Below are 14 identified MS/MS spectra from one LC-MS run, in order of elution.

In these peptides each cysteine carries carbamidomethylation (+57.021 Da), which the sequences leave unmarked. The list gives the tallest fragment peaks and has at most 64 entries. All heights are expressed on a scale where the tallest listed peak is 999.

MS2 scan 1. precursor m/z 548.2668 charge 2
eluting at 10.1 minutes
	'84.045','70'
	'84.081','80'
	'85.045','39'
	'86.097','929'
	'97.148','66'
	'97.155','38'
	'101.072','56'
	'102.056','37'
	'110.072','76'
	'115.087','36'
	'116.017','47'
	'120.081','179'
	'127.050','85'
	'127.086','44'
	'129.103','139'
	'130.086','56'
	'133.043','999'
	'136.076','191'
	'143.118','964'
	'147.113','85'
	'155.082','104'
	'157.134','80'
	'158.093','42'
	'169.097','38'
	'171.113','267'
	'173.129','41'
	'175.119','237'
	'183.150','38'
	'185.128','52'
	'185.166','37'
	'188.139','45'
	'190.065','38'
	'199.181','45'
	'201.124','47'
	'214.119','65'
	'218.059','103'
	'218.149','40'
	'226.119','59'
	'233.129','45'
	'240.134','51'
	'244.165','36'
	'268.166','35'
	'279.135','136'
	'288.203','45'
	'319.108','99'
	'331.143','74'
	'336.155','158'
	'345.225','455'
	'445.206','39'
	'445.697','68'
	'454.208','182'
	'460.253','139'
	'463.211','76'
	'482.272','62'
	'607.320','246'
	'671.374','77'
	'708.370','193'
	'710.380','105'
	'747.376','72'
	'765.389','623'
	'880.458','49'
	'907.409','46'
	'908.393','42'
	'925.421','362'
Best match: GLCGTFDGLR (very strong)
Peak annotations: y1 = 175.119, y2 = 288.203, y3 = 345.225, y4 = 460.253, y5 = 607.320, y6 = 708.370, y7 = 765.389, y8 = 925.421, y8++ = 463.211, b2 = 171.113, b3 = 331.143, y1-NH3 = 158.093, y7-H2O = 747.376, y8-H2O = 907.409, y8-NH3 = 908.393, y8-H2O++ = 454.208, a2 = 143.118, internal-CG-CO = 190.065, internal-CG = 218.059, internal-CGT = 319.108, L/I immonium = 86.097, F immonium = 120.081, C(cam) immonium = 133.043

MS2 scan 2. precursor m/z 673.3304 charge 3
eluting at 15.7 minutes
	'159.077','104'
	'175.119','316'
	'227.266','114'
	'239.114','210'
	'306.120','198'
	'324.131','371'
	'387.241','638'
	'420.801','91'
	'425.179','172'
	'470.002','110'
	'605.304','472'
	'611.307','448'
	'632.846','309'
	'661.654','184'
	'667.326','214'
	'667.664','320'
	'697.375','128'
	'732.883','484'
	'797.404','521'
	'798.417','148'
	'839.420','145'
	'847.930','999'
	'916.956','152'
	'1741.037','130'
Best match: GEHTEAEGGVYDISNKRR (strong)
Peak annotations: y1 = 175.119, y6++ = 387.241, y11++ = 632.846, y13++ = 732.883, y14++ = 797.404, y15++ = 847.930, y16+++ = 611.307, b3 = 324.131, b4 = 425.179, y15-NH3++ = 839.420, b3-H2O = 306.120, a2 = 159.077, parent-H2O+++ = 667.326, internal-HT = 239.114, parent-H2O+++ 13C = 667.664

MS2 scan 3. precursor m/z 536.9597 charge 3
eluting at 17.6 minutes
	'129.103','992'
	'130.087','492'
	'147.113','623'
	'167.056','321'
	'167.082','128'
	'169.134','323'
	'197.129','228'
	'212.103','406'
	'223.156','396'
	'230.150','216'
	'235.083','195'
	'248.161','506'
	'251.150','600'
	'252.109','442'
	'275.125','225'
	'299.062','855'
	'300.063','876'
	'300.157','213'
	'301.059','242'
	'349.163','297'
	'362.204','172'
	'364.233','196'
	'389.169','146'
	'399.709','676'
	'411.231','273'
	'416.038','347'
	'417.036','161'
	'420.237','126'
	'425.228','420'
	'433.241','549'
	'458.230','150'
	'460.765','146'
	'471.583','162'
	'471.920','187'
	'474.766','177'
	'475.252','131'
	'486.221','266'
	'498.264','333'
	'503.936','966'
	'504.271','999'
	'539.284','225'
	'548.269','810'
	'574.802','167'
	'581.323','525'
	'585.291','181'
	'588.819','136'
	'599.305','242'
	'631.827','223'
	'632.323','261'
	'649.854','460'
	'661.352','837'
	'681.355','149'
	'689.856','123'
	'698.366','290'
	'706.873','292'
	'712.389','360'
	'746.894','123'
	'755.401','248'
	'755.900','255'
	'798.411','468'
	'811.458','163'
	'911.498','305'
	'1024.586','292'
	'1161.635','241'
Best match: VPNHHLLHIDANTK (very strong)
Peak annotations: y1 = 147.113, y2 = 248.161, y3 = 362.204, y4 = 433.241, y5 = 548.269, y6 = 661.352, y7 = 798.411, y7++ = 399.709, y8 = 911.498, y9 = 1024.586, y10 = 1161.635, y10++ = 581.323, y11++ = 649.854, y12++ = 706.873, y12+++ = 471.583, y13++ = 755.401, y13+++ = 503.936, b2 = 197.129, b5 = 585.291, b7 = 811.458, b8++ = 474.766, b10++ = 588.819, b12++ = 681.355, y1-H2O = 129.103, y1-NH3 = 130.087, y2-H2O = 230.150, y13-NH3++ = 746.894, a2 = 169.134, internal-PN = 212.103, internal-HL-CO = 223.156, internal-HL = 251.150, internal-NH = 252.109, internal-HH = 275.125, internal-IDA = 300.157, internal-PNH = 349.163, internal-HLL = 364.233, internal-NHH = 389.169, internal-PNHH = 486.221, internal-PNHHL = 599.305, internal-PNHHLL = 712.389, y12+++ 13C = 471.920, y13+++ 13C = 504.271, y13++ 13C = 755.900

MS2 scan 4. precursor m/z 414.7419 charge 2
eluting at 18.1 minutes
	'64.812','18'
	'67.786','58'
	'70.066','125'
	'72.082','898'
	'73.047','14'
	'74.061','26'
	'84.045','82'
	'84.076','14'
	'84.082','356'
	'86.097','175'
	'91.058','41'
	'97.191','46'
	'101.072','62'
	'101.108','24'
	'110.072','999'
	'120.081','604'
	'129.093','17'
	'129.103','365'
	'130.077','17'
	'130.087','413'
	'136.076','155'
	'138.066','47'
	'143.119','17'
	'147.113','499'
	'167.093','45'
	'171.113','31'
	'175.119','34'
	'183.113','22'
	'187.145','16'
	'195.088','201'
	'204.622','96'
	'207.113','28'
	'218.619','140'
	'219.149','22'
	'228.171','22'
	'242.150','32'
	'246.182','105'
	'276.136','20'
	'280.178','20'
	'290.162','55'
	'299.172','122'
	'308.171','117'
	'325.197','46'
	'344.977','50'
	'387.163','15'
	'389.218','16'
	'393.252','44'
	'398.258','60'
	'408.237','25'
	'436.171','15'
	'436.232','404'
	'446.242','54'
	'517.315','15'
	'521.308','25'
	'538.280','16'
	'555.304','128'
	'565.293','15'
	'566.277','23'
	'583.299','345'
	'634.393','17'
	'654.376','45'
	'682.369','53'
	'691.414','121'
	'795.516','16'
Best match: HGIQFVK (very strong)
Peak annotations: y1 = 147.113, y2 = 246.182, y3 = 393.252, y4 = 521.308, y5 = 634.393, y6 = 691.414, b2 = 195.088, b3 = 308.171, b4 = 436.232, b4++ = 218.619, b5 = 583.299, b6 = 682.369, y1-H2O = 129.103, y1-NH3 = 130.087, y2-H2O = 228.171, b3-H2O = 290.162, b5-H2O = 565.293, b5-NH3 = 566.277, a2 = 167.093, a3 = 280.178, a4 = 408.237, a5 = 555.304, a6 = 654.376, internal-GI-CO = 143.119, internal-GI = 171.113, internal-IQ = 242.150, internal-QF = 276.136, internal-GIQ = 299.172, internal-IQF = 389.218, internal-GIQF = 446.242, V immonium = 72.082, Q-NH3 immonium = 84.045, K-NH3 immonium = 84.082, L/I immonium = 86.097, Q immonium = 101.072, K immonium = 101.108, H immonium = 110.072, F immonium = 120.081

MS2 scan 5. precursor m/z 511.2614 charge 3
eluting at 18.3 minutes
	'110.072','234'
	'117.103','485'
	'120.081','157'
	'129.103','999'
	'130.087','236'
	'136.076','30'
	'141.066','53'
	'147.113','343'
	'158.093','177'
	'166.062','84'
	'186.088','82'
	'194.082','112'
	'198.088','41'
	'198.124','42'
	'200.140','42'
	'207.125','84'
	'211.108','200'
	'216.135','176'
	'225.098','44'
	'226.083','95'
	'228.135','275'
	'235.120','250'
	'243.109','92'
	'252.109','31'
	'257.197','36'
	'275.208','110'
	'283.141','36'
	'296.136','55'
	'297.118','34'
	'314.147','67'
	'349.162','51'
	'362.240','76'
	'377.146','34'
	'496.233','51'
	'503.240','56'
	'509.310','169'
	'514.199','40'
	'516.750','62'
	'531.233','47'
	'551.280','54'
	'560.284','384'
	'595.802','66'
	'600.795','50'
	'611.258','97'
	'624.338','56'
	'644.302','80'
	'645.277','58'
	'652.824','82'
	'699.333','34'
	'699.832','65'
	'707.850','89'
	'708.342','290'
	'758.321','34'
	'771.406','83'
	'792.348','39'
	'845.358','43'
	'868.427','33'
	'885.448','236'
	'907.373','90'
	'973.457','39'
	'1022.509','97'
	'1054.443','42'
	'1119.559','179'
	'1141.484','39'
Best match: VQNAPHNFDFSKK (very strong)
Peak annotations: y1 = 147.113, y2 = 275.208, y3 = 362.240, y4 = 509.310, y5 = 624.338, y6 = 771.406, y7 = 885.448, y8 = 1022.509, y9 = 1119.559, y9++ = 560.284, y10++ = 595.802, y11++ = 652.824, b2 = 228.135, y1-H2O = 129.103, y1-NH3 = 130.087, y2-H2O = 257.197, y7-NH3 = 868.427, y9-H2O++ = 551.280, y12-H2O++ = 707.850, y12-NH3++ = 708.342, b2-NH3 = 211.108, a2 = 200.140, internal-NA-CO = 158.093, internal-NA = 186.088, internal-SK-H2O = 198.124, internal-PH-CO = 207.125, internal-SK = 216.135, internal-PH = 235.120, internal-QN = 243.109, internal-HN = 252.109, internal-NAP = 283.141, internal-QNA = 314.147, internal-PHN = 349.162, internal-NFD = 377.146, internal-PHNF = 496.233, internal-PHNFD = 611.258, H immonium = 110.072, F immonium = 120.081

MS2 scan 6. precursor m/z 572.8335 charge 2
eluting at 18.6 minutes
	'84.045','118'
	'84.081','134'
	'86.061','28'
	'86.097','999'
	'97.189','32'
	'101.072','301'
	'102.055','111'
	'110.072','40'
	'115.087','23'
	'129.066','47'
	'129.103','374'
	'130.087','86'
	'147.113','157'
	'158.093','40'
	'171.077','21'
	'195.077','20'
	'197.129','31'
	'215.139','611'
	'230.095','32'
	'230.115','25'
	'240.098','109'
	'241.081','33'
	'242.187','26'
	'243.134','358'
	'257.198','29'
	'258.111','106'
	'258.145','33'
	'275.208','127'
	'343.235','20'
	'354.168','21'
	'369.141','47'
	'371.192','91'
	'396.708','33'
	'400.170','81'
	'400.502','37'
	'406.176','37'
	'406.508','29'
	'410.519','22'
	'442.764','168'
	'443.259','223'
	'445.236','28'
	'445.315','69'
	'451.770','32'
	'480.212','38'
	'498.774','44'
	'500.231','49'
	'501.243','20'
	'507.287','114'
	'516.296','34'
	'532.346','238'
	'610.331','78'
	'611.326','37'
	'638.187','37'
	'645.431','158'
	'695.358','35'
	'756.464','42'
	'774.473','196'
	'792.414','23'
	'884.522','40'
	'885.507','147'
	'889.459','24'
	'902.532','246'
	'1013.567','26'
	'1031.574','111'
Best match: LEQEISGLKK (very strong)
Peak annotations: y1 = 147.113, y2 = 275.208, y4 = 445.315, y5 = 532.346, y6 = 645.431, y7 = 774.473, y8 = 902.532, y8++ = 451.770, y9 = 1031.574, y9++ = 516.296, b2 = 243.134, b3 = 371.192, b4 = 500.231, y1-H2O = 129.103, y1-NH3 = 130.087, y2-H2O = 257.198, y7-H2O = 756.464, y8-H2O = 884.522, y8-NH3 = 885.507, y8-H2O++ = 442.764, y8-NH3++ = 443.259, y9-H2O = 1013.567, y9-H2O++ = 507.287, b3-NH3 = 354.168, a2 = 215.139, internal-EQ-CO = 230.115, internal-EQ-H2O = 240.098, internal-LK = 242.187, internal-EQ = 258.111, internal-ISG = 258.145, E-H2O immonium = 84.045, K-NH3 immonium = 84.081, L/I immonium = 86.097, Q immonium = 101.072, E immonium = 102.055

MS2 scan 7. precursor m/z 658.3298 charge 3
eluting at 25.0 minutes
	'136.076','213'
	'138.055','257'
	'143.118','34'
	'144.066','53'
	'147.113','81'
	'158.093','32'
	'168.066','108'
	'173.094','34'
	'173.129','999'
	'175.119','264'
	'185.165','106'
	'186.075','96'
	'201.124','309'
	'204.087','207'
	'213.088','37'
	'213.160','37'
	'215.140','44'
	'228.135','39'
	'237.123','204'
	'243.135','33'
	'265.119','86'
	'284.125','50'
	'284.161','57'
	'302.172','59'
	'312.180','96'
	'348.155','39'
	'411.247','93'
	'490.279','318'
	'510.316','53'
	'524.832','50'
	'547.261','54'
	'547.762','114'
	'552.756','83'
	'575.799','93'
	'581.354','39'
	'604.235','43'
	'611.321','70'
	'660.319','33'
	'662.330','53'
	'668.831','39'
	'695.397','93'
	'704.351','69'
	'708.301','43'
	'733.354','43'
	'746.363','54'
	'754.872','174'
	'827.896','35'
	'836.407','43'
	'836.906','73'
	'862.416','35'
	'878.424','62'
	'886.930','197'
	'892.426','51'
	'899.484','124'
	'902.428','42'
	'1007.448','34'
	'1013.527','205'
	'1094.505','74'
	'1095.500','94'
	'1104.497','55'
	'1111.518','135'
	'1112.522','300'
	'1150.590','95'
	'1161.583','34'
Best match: TVTYTADAHNGFNAVVHR (very strong)
Peak annotations: y1 = 175.119, y2 = 312.180, y3 = 411.247, y4 = 510.316, y5 = 581.354, y6 = 695.397, y8 = 899.484, y9 = 1013.527, y10 = 1150.590, y10++ = 575.799, y11++ = 611.321, y12++ = 668.831, y13++ = 704.351, y14++ = 754.872, y15++ = 836.407, y16++ = 886.930, b2 = 201.124, b3 = 302.172, y1-NH3 = 158.093, y12-NH3++ = 660.319, y14-NH3++ = 746.363, y15-NH3++ = 827.896, y16-NH3++ = 878.424, b3-H2O = 284.161, a2 = 173.129, internal-TA = 173.094, internal-TY-CO = 237.123, internal-TY = 265.119, Y immonium = 136.076, y15++ 13C = 836.906
Further peaks fit a co-eluting peptide: VIPDALSNECAK/2 at m/z 658.83, with y1 = 147.113, b2 = 213.160, y6 = 708.301, y8 = 892.426, y9 = 1007.448, y10 = 1104.497

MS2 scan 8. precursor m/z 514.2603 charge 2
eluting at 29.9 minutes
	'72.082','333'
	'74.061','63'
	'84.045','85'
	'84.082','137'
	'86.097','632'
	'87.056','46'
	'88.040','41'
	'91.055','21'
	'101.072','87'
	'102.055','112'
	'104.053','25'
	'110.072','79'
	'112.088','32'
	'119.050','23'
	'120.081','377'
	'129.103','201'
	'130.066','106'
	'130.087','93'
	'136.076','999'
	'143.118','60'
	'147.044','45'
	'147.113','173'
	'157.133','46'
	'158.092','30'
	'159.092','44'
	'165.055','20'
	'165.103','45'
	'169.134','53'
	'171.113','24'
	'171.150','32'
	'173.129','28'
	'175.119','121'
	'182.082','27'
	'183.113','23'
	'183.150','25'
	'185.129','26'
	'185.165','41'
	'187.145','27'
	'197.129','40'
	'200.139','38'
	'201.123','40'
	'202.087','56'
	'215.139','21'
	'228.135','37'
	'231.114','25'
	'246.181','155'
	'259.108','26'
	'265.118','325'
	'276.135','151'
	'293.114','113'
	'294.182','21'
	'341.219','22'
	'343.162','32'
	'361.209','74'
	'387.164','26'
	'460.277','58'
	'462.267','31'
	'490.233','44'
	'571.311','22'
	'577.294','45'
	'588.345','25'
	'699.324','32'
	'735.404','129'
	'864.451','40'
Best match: YEFQVDVK (very strong)
Peak annotations: y1 = 147.113, y2 = 246.181, y3 = 361.209, y4 = 460.277, y6 = 735.404, y7 = 864.451, b2 = 293.114, y1-H2O = 129.103, y1-NH3 = 130.087, y5-NH3 = 571.311, a2 = 265.118, internal-QV-CO = 200.139, internal-QV = 228.135, internal-FQ = 276.135, internal-QVD = 343.162, internal-FQVD = 490.233, V immonium = 72.082, E-H2O immonium = 84.045, K-NH3 immonium = 84.082, D immonium = 88.040, Q immonium = 101.072, E immonium = 102.055, F immonium = 120.081, Y immonium = 136.076

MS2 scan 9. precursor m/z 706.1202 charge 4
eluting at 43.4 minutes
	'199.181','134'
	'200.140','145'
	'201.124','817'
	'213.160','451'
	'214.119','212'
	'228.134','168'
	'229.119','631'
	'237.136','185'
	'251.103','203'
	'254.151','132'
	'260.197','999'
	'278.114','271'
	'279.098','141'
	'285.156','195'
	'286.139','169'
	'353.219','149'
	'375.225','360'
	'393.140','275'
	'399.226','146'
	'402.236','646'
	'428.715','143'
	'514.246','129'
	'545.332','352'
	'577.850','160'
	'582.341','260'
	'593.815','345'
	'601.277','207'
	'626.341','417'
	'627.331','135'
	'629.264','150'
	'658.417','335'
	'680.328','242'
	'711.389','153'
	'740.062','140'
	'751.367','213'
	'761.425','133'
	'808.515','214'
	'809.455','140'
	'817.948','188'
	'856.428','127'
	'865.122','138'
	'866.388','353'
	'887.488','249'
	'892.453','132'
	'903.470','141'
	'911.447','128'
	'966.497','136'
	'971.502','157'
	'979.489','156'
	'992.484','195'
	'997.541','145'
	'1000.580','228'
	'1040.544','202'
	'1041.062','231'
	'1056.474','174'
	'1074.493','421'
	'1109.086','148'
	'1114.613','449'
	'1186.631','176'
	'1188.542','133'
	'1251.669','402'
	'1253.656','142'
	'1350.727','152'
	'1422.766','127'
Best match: LDYNVHSSTGINVAVHNLNDLGIDIK (very strong)
Peak annotations: y2 = 260.197, y3 = 375.225, y5 = 545.332, y6 = 658.417, y8 = 887.488, y9 = 1000.580, y10 = 1114.613, y11 = 1251.669, y11++ = 626.341, y12 = 1350.727, y13++ = 711.389, y15++ = 817.948, y20++ = 1040.544, y21++ = 1109.086, y24+++ = 865.122, y25+++ = 903.470, b2 = 229.119, b10 = 1074.493, b17++ = 911.447, b25+++ = 892.453, b10-H2O = 1056.474, a2 = 201.124, internal-IN-CO = 200.140, internal-NV = 214.119, internal-IN = 228.134, internal-VH = 237.136, internal-DY-CO = 251.103, internal-YN = 278.114, internal-DY = 279.098, internal-GIN = 285.156, internal-DLG = 286.139, internal-DYN = 393.140, internal-DLGI = 399.226

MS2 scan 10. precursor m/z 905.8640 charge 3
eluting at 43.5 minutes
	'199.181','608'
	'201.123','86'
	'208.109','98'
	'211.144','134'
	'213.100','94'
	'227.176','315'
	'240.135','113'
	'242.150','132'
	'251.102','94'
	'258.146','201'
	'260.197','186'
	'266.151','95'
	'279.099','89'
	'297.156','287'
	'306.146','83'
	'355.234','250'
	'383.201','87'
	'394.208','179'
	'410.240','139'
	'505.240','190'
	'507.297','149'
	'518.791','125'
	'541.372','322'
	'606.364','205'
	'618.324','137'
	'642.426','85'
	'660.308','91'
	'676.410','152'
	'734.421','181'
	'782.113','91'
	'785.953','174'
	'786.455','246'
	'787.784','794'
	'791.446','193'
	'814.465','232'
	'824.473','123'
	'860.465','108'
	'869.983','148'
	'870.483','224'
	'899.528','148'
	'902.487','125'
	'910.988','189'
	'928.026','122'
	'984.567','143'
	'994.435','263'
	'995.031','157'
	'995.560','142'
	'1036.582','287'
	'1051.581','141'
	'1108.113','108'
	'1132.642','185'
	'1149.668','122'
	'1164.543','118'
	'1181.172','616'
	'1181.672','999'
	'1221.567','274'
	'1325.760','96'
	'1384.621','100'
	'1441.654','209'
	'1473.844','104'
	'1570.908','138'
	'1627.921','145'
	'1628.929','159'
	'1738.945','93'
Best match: LIQPPAQLVQGPPQVIHEQTPALIK (very strong)
Peak annotations: y2 = 260.197, y5 = 541.372, y6 = 642.426, y8 = 899.528, y9 = 1036.582, y9++ = 518.791, y10 = 1149.668, y13 = 1473.844, y14 = 1570.908, y14++ = 785.953, y15 = 1627.921, y15++ = 814.465, y17++ = 928.026, y18++ = 984.567, y21++ = 1132.642, y22++ = 1181.172, y22+++ = 787.784, b2 = 227.176, b3 = 355.234, y16-NH3 = 1738.945, y16-NH3++ = 869.983, a2 = 199.181, internal-PPA = 266.151, internal-PAQ = 297.156, internal-QPPA = 394.208, internal-PAQL = 410.240, internal-PPAQL = 507.297, internal-PPAQLV = 606.364, y14++ 13C = 786.455, y16-NH3++ 13C = 870.483, y22++ 13C = 1181.672, y15 13C = 1628.929

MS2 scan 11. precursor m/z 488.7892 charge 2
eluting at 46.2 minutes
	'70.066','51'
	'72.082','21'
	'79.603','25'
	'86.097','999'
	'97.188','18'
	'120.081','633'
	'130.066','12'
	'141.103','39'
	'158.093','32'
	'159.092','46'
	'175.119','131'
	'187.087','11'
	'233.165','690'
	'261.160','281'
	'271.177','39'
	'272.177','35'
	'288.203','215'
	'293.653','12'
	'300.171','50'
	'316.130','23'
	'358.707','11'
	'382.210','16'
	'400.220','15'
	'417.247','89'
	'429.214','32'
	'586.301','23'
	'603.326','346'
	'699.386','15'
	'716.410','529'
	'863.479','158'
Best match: LFLWELR (very strong)
Peak annotations: y1 = 175.119, y2 = 288.203, y3 = 417.247, y4 = 603.326, y5 = 716.410, y5++ = 358.707, y6 = 863.479, b2 = 261.160, y1-NH3 = 158.093, y2-NH3 = 271.177, y3-NH3 = 400.220, y4-NH3 = 586.301, y4-NH3++ = 293.653, y5-NH3 = 699.386, a2 = 233.165, internal-LW-CO = 272.177, internal-LW = 300.171, internal-WE = 316.130, internal-LWE = 429.214, L/I immonium = 86.097, F immonium = 120.081, W immonium = 159.092

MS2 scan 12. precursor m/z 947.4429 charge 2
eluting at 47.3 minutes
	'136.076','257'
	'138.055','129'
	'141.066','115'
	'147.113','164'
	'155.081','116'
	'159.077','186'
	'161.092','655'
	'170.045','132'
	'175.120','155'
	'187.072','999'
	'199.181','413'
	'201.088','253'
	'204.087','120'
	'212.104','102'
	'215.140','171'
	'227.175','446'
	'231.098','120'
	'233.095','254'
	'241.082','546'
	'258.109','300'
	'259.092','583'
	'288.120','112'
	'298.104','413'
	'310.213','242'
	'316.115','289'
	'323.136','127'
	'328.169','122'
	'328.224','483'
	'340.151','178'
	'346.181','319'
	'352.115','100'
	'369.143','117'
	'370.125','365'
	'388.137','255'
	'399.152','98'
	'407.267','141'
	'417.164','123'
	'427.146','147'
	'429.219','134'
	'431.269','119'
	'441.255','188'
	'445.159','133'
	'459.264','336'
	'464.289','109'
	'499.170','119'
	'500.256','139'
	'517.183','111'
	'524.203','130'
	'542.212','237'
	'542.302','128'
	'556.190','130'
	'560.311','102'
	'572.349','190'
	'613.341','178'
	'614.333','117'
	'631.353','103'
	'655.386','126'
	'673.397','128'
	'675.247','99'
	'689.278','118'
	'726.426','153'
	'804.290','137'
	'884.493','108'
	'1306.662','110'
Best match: LITMLTASAEEEEEGEAA (strong)
Peak annotations: y2 = 161.092, b2 = 227.175, b3 = 328.224, b4 = 459.264, b5 = 572.349, b6 = 673.397, b3-H2O = 310.213, b4-H2O = 441.255, b6-H2O = 655.386, b7-H2O = 726.426, b9-H2O = 884.493, a2 = 199.181, a4 = 431.269, internal-GEA = 258.109, internal-SAE = 288.120, internal-EEG-H2O = 298.104, internal-EEG = 316.115, internal-ITM-H2O = 328.169, internal-ITM = 346.181, internal-EEE-H2O = 370.125, internal-EEE = 388.137, internal-SAEE = 417.164, internal-EEEG = 445.159

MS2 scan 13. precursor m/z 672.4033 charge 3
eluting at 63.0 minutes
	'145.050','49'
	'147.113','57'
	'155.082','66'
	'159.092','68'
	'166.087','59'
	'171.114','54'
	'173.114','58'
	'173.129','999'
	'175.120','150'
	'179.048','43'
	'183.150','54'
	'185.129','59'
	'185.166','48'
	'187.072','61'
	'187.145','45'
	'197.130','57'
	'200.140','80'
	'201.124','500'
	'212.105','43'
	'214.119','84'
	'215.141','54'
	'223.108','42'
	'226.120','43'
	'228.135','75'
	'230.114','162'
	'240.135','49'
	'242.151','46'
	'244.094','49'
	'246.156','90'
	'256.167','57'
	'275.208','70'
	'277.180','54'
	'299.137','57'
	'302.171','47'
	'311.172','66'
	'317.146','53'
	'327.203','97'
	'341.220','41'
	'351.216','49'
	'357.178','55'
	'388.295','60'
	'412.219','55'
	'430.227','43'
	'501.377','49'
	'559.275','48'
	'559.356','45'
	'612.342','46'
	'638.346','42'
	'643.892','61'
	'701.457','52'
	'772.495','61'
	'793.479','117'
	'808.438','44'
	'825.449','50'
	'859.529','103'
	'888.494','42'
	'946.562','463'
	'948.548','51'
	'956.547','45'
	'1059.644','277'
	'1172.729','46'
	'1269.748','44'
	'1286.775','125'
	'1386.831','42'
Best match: SLTQSLVNILSSAAEILKK (very strong)
Peak annotations: y1 = 147.113, y2 = 275.208, y3 = 388.295, y4 = 501.377, y6 = 701.457, y7 = 772.495, y8 = 859.529, y9 = 946.562, y10 = 1059.644, y11 = 1172.729, y12 = 1286.775, y12++ = 643.892, y15++ = 793.479, b2 = 201.124, b3 = 302.171, b4 = 430.227, b9 = 956.547, y12-NH3 = 1269.748, b4-H2O = 412.219, b6-H2O = 612.342, b8-H2O = 825.449, a2 = 173.129, internal-LT-CO = 187.145, internal-LT-H2O = 197.130, internal-NI-CO = 200.140, internal-TQ-H2O = 212.105, internal-VN = 214.119, internal-LT = 215.141, internal-NI = 228.135, internal-TQ = 230.114, internal-TQS-H2O = 299.137, internal-TQS = 317.146, internal-LVN = 327.203, internal-NIL = 341.220

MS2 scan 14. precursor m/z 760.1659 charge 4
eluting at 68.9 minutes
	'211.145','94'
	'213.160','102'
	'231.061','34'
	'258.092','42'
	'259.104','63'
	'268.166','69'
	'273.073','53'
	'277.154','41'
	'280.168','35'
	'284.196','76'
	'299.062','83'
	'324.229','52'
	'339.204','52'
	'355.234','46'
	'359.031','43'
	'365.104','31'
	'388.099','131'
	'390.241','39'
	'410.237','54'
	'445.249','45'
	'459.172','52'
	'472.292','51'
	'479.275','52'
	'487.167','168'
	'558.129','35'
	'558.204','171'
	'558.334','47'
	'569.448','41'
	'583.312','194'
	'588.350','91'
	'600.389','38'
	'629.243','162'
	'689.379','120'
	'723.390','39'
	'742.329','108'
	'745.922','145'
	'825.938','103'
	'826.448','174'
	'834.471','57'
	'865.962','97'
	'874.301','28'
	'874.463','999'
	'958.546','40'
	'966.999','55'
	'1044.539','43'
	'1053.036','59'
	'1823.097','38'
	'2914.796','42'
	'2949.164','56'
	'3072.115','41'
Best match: FSPLIYLVSNGVPCLSDLLASYRPSLR (strong)
Peak annotations: y4 = 472.292, y10++ = 588.350, y12++ = 689.379, y13++ = 745.922, y14++ = 825.938, y15++ = 874.463, y15+++ = 583.312, y19++ = 1053.036, b4 = 445.249, b5 = 558.334, b7 = 834.471, y15-NH3++ = 865.962, y19-NH3++ = 1044.539, internal-PL = 211.145, internal-LV = 213.160, internal-PC = 258.092, internal-SNG = 259.104, internal-IY = 277.154, internal-PLI = 324.229, internal-LIY = 390.241

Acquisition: Six edible insect species were profiled by nanoflow LC-MS/MS to build homology-based protein databases and detect allergens. The design compares species rather than treatments. Sample details: material: dried whole insect powder. Protease used: trypsin. Note that the instrument was Q Exactive HF.